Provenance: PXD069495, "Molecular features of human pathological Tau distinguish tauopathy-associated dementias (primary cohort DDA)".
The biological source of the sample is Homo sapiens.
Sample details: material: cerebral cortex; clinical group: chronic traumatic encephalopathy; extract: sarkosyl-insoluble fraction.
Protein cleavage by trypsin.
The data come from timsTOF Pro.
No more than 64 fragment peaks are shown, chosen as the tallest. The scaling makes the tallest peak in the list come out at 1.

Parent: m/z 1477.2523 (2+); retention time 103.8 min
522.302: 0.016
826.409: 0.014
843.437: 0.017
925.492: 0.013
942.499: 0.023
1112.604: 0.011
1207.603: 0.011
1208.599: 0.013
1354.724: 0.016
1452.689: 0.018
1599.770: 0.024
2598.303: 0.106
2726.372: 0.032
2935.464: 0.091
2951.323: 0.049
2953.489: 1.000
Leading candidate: NLQPNLYVVAELFTGSEDLDNVFVTR 90%
Modifications: none | Formula: C133H205N33O43 | Theoretical neutral mass: 2952.4869 Da | Cleavages seen: 9 of 25 | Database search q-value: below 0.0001 | From protein: Glycogen debranching enzyme (AGL, P35573) | Location: 545-570 | Residues the ladder does not order: N1-L2, P4-Y7, V9-A10, E11-L12, T14-S16, E17-V22, F23-R26
Assignments: 2953.49 p; 2598.30 y23; 2726.37 y24; 1599.77 y14; 942.50 b8; 1452.69 y13; 843.44 b7; 522.30 y4; 1354.72 b12; 826.41 b7-NH3; 925.49 b8-NH3; 1208.60 y10 M+1; 1207.60 y10; 1112.60 b10